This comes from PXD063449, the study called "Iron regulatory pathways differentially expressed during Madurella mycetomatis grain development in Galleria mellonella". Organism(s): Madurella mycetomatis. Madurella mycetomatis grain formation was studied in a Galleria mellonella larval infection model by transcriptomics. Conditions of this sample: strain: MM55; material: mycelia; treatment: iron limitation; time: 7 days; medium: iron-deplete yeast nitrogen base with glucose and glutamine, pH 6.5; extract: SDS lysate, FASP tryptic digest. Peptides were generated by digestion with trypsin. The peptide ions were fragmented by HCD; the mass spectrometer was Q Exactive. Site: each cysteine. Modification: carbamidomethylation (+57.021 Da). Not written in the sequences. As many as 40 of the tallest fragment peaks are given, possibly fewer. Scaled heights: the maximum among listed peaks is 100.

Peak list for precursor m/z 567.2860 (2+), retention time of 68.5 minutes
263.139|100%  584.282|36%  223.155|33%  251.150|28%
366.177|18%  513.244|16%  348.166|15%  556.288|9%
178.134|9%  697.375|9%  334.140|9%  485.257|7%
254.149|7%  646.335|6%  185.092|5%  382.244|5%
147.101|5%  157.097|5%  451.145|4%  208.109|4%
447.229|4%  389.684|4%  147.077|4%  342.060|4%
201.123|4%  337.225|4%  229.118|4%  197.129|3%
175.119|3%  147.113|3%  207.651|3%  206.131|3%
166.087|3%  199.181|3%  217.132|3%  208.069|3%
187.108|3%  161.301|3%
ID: HIDFALSSPF
Confidence: very high, 99%
PTMs: none | Formula: C54H76N12O15 | Theoretical neutral mass: 1132.5553 Da | Mass error: +1.9 ppm | Species: Madurella mycetomatis | Termini: one end was not made by the enzyme | Order not fixed by the main ion series: H1-I2, L6-S8
What each peak is: 263.139 -> y(2) | 584.282 -> b(5) | 223.155 -> a(2) | 251.150 -> b(2) | 366.177 -> b(3) | 513.244 -> b(4) | 348.166 -> b(3)-H2O | 556.288 -> a(5) | 334.140 -> internal DFA | 185.092 -> internal SP | 157.097 -> internal SP-CO | 201.123 -> internal LS | 229.118 -> internal ID | 166.087 -> y(1)